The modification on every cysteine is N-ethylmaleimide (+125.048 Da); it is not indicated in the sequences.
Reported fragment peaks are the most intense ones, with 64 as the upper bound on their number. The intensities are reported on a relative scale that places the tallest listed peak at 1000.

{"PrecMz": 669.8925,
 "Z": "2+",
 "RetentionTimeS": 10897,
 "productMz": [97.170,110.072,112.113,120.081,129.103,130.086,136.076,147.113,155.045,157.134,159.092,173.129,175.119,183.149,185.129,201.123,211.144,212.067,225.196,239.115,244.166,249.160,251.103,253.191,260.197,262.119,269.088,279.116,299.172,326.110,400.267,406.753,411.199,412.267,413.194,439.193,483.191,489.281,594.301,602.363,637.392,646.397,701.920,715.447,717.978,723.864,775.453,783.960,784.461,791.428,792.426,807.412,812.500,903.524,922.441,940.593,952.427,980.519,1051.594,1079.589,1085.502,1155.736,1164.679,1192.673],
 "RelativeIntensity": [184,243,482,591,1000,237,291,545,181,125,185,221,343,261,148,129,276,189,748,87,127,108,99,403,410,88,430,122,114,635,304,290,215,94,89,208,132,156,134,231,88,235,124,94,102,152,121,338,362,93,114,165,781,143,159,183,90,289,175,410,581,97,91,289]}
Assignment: FRLSEISFVLK, probability 90%
Modifications: none
Elemental formula: C64H103N15O16
Monoisotopic mass: 1337.7707 Da
Precursor mass error: -0.2 ppm
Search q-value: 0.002
Order taken from the database: F1-F8
Ion assignments: y1-H2O at 129.103, immonium F at 120.081, y1 at 147.113, b9 at 1079.589, y2 at 260.197, b10 at 1192.673, b8 at 980.519, y1-NH3 at 130.086, a9 at 1051.594, a10 at 1164.679

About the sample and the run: The biological source of the sample is Drosophila melanogaster. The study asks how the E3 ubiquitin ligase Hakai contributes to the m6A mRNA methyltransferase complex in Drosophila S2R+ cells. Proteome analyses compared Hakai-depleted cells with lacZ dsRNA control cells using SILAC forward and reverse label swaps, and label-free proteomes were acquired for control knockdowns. Conditions of this sample: strain: S2R+; material: cells; genotype: control knockdown (lacZ dsRNA). Proteins were cut into peptides with trypsin. Spectra from Q Exactive Plus, fragmentation method HCD.